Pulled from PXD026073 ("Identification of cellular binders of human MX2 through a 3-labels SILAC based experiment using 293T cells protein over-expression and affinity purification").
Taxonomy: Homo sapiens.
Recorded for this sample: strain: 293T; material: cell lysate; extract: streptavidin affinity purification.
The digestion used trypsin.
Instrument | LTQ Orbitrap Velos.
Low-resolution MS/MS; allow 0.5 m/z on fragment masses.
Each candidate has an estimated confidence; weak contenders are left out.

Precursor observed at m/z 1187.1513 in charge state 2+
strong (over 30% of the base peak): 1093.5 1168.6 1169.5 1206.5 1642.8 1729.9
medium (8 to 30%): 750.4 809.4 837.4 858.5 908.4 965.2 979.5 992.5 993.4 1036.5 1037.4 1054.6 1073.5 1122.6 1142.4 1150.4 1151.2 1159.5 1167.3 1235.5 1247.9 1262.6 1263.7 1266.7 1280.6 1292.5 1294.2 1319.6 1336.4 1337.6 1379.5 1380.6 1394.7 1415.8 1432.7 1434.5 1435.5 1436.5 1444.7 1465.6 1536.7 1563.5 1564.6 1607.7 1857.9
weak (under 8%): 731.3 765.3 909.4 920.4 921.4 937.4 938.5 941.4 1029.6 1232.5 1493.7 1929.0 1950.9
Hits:
#1 NAQMAQSPILLLGGAASTLLQNR(+6.02) | 99%
Modifications: a heavy SILAC label on R23
Formula: C95[13C]6H175N31O32S
Monoisotopic mass: 2372.2941 Da
Matched intensity: 45%
Backbone bonds with an ion: 13 of 22
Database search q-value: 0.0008
Protein match: 2-hydroxyacyl-CoA lyase 2 (ILVBL, A1L0T0)
Position in protein: 135-157
Precursor neutral mass: 2372.288 Da
Ion assignments: y6 750.4; y7 837.4; y8 908.4; y9 979.5; y10 1036.5; y11 1093.5; y12 1206.5; y14 1432.7; y16 1642.8; y17 1729.9; y18 1857.9; y19 1929.0; y19^2 965.2; b7 731.3; b9 941.4; b12 1280.6; b13 1337.6; b14 1394.7; b15 1465.6; b16 1536.7; b20 1950.9; y18-H2O^2 920.4; b11-NH3 1150.4; b12-H2O 1262.6; y13 or b13-H2O 1319.6; y8 iso1 909.4